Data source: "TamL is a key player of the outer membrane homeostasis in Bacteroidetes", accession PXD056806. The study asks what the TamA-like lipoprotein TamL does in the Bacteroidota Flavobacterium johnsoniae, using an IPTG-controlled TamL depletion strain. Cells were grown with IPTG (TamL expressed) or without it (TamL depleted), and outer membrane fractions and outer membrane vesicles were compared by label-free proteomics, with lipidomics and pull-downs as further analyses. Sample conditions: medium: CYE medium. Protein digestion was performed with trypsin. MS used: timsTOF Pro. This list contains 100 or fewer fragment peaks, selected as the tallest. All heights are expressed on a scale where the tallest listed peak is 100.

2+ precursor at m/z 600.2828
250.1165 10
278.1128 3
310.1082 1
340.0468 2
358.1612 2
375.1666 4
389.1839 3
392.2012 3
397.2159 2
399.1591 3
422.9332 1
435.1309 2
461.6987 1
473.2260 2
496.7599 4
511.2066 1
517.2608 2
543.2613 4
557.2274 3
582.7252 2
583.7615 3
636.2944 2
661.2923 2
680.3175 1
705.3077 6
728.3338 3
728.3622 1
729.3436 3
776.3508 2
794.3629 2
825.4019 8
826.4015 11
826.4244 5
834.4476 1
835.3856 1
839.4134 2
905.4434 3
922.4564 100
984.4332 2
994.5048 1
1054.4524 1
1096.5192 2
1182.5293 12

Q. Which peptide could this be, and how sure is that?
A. NYPPGQHGMAK - secure

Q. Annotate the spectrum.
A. y5 (543.2613), y7 (728.3622), y8 (825.4019), y9 (922.4564), b2 (278.1128), b3 (375.1666), b7 (794.3629), y4-NH3 (389.1839), y9-NH3 (905.4434), b7-H2O (776.3508), a2 (250.1165)

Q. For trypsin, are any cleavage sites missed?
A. No missed cleavages.

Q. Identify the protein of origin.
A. Small ribosomal subunit protein uS4 (rpsD, A5FN16), residues 30 to 40.